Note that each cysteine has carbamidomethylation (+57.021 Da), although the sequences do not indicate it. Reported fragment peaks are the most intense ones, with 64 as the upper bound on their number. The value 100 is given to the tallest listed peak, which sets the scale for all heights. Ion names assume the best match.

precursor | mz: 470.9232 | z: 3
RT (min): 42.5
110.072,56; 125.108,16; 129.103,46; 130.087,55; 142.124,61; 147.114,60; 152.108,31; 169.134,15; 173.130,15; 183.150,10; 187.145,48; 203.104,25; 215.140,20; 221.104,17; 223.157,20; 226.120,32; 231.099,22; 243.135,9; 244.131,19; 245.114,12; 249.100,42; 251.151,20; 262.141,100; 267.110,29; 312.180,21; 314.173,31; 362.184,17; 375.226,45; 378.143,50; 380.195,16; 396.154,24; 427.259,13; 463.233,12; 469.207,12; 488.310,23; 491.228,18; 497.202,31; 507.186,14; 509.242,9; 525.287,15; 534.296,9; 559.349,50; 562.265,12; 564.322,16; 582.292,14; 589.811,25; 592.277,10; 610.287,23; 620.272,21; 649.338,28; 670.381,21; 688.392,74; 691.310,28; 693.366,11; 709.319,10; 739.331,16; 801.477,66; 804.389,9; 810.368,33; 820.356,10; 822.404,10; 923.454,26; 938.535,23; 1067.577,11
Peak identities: 262.141 -> y2, 688.392 -> y6, 801.477 -> y7, 147.114 -> y1, 110.072 -> H immonium, 130.087 -> y1-17, 378.143 -> Q[+0.9840]EH-18 internal, 559.349 -> y5, 187.145 -> a2, 129.103 -> y1-18, 375.226 -> y3, 249.100 -> EH-18 internal, 497.202 -> TQ[+0.9840]EH internal, 314.173 -> IEA internal, 267.110 -> EH internal, 649.338 -> y11^2, 923.454 -> b8, 203.104 -> TQ[+0.9840]-28 internal, 589.811 -> y10-18^2, 396.154 -> Q[+0.9840]EH internal, 938.535 -> y8, 610.287 -> b5, 488.310 -> y4, 231.099 -> TQ[+0.9840] internal, 670.381 -> y6-18, 223.157 -> HI-28 internal, 215.140 -> b2, 251.151 -> HI internal, 244.131 -> y2-18, 362.184 -> EHI-18 internal, 380.195 -> EHI internal, 525.287 -> y9-18^2, 582.292 -> a5, 427.259 -> IEAL internal, 245.114 -> y2-17, 1067.577 -> y9, 592.277 -> b5-18, 534.296 -> y9^2, 243.135 -> IE internal, 509.242 -> Q[+0.9840]EHI internal
Candidates, best first:
- LTQ[+0.9840]EHIEALLDK: very high, 99%
Modified residues: deamidation on Q3 | Elemental formula: C62H103N15O22 | Cleavages seen: 11 of 11 | Taxon: Homo sapiens

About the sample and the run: The sample analysed here came from Homo sapiens. Digestion: trypsin. Fragmentation technique: HCD.